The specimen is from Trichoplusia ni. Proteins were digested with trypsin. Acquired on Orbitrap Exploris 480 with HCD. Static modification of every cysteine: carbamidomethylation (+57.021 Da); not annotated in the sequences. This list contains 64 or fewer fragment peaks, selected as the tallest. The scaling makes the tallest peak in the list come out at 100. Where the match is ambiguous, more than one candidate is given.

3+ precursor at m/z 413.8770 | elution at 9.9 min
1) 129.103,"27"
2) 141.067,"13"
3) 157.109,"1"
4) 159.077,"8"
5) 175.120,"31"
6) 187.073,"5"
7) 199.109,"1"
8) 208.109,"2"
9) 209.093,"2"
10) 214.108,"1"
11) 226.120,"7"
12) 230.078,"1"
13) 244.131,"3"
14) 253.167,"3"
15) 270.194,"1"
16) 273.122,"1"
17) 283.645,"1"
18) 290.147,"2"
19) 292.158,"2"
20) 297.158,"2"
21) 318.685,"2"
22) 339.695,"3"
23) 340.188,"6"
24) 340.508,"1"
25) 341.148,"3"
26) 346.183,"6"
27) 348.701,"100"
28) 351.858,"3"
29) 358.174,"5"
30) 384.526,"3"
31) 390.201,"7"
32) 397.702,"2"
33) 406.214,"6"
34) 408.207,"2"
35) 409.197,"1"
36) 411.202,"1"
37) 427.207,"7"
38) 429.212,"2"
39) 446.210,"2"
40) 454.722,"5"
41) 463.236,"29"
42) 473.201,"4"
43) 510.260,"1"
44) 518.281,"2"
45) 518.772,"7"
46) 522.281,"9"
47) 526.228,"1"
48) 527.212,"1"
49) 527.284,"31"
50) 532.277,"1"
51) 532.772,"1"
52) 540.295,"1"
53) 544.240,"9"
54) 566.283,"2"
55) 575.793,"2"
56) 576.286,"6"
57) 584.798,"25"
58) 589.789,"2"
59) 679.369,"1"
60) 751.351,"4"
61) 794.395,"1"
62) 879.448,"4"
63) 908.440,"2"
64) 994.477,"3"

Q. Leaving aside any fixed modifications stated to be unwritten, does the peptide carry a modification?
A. No.

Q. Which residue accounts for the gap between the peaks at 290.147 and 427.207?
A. With a residue mass of 137.059, histidine (H) matches the gap of 137.060.

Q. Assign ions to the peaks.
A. 175.120 (y1 +R), 290.147 (y2 +D), 427.207 (y3 +H), 214.108 (y3(2+)), 292.158 (y4(2+) +R), 348.701 (y5(2+) +I), 406.214 (y6(2+) +D), 463.236 (y7(2+) +N), 527.284 (y8(2+) +K), 351.858 (y8(3+)), 584.798 (y9(2+) +D), 390.201 (y9(3+)), 187.073 (b2 +AD), 429.212 (b4 +KN), 544.240 (b5 +D), 157.109 (y1-H2O), 273.122 (y2-NH3), 409.197 (y3-H2O), 566.283 (y4-NH3), 283.645 (y4-NH3(2+)), 679.369 (y5-NH3), 339.695 (y5-H2O(2+)), 340.188 (y5-NH3(2+)), 794.395 (y6-NH3), 397.702 (y6-NH3(2+)), 908.440 (y7-NH3), 454.722 (y7-NH3(2+)), 518.281 (y8-H2O(2+)), 518.772 (y8-NH3(2+)), 575.793 (y9-H2O(2+)), 576.286 (y9-NH3(2+)), 297.158 (b3-H2O), 411.202 (b4-H2O), 526.228 (b5-H2O), 527.212 (b5-NH3), 159.077 (a2), 408.207 (p-NH3(3+)), 230.078 (ND internal), 244.131 (DK internal), 270.194 (IR internal), 358.174 (DKN internal), 473.201 (DKND internal), 522.281 (DIRH internal)

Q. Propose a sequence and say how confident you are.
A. ADKNDIRHDR
Confidence: 0.99